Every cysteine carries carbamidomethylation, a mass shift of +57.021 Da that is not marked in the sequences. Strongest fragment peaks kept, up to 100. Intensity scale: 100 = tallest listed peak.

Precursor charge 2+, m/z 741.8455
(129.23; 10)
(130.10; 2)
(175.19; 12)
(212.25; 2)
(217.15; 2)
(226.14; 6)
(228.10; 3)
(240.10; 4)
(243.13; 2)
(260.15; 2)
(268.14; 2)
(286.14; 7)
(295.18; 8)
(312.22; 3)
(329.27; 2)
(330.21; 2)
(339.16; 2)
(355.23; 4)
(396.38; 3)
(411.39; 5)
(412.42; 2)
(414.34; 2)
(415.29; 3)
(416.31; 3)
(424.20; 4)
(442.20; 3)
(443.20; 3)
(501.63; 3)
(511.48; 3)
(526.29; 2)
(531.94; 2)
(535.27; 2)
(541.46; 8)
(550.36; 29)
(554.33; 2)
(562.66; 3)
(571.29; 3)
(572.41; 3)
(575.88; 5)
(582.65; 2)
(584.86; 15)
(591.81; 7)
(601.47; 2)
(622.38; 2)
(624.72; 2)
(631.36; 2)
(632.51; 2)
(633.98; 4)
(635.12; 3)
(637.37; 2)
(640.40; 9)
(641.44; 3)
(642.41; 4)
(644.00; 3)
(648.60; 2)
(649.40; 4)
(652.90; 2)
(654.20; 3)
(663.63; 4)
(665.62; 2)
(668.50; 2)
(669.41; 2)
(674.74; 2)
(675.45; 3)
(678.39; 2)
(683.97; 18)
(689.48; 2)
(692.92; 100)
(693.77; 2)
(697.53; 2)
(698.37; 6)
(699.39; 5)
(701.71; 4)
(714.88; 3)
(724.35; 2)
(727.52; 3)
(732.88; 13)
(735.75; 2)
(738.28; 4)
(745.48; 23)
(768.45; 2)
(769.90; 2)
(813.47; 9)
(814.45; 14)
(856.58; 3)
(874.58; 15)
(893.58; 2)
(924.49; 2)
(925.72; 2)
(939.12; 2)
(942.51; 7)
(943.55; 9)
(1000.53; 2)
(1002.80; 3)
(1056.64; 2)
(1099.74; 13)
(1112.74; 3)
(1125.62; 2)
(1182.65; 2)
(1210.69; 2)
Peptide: QSLIS(+79.97)AGDYRHR - moderate, 80%; else anything else - very low, 20%
Measured neutral mass: 1481.676 Da
Annotated peaks: 175.19 -> y1 | 295.18 -> y2-17 | 414.34 -> a4 | 424.20 -> b4-18 | 442.20 -> b4 | 511.48 -> b5-98 | 692.92 -> prec-98^2+ | 732.88 -> prec-18^2+ | 874.58 -> y7 | 943.55 -> y8-98 | 1056.64 -> y9-98 | 1210.69 -> b11-98

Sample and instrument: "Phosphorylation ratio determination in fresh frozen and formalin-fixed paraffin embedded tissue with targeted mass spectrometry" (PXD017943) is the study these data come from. The sample analysed here came from Homo sapiens. The sample: material: formalin-fixed paraffin-embedded brain tissue; clinical group: glioblastoma multiforme. Data were collected on Orbitrap Fusion Lumos. MS2 resolution: low (0.5 m/z tolerance).